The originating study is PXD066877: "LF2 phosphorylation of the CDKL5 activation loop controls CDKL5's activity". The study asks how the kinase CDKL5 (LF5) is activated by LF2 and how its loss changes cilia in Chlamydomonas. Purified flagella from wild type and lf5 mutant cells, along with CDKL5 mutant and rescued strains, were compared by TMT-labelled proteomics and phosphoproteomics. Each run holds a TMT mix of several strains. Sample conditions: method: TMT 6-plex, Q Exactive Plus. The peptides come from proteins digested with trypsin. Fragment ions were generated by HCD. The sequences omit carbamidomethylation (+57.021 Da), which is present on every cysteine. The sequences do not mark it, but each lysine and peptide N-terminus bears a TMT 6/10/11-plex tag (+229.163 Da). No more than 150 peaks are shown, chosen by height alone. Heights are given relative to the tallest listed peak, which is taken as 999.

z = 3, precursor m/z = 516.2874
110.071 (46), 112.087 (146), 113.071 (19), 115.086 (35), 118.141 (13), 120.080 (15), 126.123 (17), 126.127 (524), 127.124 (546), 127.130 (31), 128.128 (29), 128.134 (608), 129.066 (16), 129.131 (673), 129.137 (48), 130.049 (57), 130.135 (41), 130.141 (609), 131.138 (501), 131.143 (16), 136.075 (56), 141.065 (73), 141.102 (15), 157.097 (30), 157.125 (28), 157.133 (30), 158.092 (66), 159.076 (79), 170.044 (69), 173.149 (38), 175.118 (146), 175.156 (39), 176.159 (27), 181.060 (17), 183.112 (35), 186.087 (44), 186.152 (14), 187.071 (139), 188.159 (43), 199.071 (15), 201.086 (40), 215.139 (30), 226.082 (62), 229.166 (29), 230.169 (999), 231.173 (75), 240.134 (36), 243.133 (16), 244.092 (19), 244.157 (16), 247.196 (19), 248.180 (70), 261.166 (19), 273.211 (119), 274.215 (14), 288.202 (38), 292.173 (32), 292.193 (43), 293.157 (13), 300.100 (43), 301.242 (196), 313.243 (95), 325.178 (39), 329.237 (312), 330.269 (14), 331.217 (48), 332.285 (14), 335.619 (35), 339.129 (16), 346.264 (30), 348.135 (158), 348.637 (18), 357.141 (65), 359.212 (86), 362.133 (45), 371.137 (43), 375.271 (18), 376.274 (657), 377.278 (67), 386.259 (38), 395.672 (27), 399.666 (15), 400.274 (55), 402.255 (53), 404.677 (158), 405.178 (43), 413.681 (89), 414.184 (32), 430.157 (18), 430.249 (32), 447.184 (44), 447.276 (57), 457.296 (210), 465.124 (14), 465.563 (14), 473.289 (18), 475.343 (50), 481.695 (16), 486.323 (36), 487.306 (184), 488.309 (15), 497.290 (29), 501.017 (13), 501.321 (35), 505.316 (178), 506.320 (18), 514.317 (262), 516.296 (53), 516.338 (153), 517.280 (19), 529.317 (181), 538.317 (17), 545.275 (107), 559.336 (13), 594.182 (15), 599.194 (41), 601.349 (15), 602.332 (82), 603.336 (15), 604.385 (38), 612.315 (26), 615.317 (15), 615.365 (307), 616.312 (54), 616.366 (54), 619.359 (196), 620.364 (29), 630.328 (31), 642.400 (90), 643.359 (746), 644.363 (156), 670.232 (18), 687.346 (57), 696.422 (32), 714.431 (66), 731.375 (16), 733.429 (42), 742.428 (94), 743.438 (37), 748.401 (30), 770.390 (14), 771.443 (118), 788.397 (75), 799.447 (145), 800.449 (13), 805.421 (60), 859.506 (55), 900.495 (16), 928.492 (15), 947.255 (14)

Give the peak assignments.
126.123 -> reporter ion, 126.127 -> reporter ion, 127.124 -> reporter ion, 127.130 -> reporter ion, 128.128 -> reporter ion, 128.134 -> reporter ion, 129.131 -> reporter ion, 129.137 -> reporter ion, 130.135 -> reporter ion, 130.141 -> reporter ion, 131.138 -> reporter ion, 131.143 -> reporter ion, 230.169 -> cleaved tag, 231.173 -> cleaved tag 13C, 244.157 -> y2-H2O(2+), 301.242 -> a1, 329.237 -> b1, 376.274 -> y1, 377.278 -> y1 13C, 430.157 -> internal-GENE, 457.296 -> b2, 486.323 -> a3, 487.306 -> y2-H2O, 488.309 -> y2-H2O 13C, 497.290 -> b3-NH3, 505.316 -> y2, 506.320 -> y2 13C, 514.317 -> b3, 601.349 -> y3-H2O, 602.332 -> y3-NH3, 603.336 -> y3-NH3 13C, 615.365 -> a4, 616.366 -> a4 13C, 619.359 -> y3, 620.364 -> y3 13C, 643.359 -> b4, 644.363 -> b4 13C, 714.431 -> a5, 731.375 -> y4-NH3, 742.428 -> b5, 748.401 -> y4, 788.397 -> y5-NH3, 799.447 -> b6, 800.449 -> b6 13C, 805.421 -> y5, 900.495 -> a7, 928.492 -> b7

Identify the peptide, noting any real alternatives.
VQGEVGENEK 99%